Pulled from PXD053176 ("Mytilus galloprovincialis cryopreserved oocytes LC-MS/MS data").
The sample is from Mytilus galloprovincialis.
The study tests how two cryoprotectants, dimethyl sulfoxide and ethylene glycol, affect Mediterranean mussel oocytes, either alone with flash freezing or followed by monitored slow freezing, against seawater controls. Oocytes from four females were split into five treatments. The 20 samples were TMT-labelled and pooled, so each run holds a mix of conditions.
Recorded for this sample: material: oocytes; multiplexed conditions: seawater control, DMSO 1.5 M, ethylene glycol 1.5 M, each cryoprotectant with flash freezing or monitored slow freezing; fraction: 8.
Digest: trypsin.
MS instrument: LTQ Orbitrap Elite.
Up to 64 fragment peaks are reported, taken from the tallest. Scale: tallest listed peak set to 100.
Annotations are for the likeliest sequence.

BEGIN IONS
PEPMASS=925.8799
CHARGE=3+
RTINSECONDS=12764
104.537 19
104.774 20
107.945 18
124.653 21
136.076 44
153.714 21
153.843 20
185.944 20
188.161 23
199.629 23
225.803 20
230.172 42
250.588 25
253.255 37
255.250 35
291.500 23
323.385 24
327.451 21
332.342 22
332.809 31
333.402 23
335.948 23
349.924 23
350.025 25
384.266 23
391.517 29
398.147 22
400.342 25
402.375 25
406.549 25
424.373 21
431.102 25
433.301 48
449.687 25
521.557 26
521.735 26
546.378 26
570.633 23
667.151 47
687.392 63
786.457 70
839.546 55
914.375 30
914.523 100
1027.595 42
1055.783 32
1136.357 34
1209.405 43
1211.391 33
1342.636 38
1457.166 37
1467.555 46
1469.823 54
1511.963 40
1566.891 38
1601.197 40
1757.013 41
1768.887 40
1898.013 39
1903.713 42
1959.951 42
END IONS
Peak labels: 433.30 y(2), 546.38 y(3), 839.55 y(6), 687.39 b(5), 786.46 b(6), 914.52 b(7), 1027.60 b(8), 136.08 imm(Y), 230.17 whole tag
Peptide matches:
1) [TMT6plex]-EGASLVQLYTALIYQGPPVIGK[TMT6plex]: very likely, 90%
PTMs: a TMT 6/10/11-plex tag on the N-terminus and a TMT 6/10/11-plex tag on K22
Molecular formula: C124[13C]8H213N27[15N]2O35
Calculated monoisotopic mass: 2774.5988 Da
Mass error: +6.9 ppm
Intensity explained: 24%
Backbone bonds with an ion: 7 of 21
Source protein: Dihydroorotate dehydrogenase (MGAL_10B077752, A0A8B6G896)
Protein positions: 114-135
Measured neutral mass: 2774.618 Da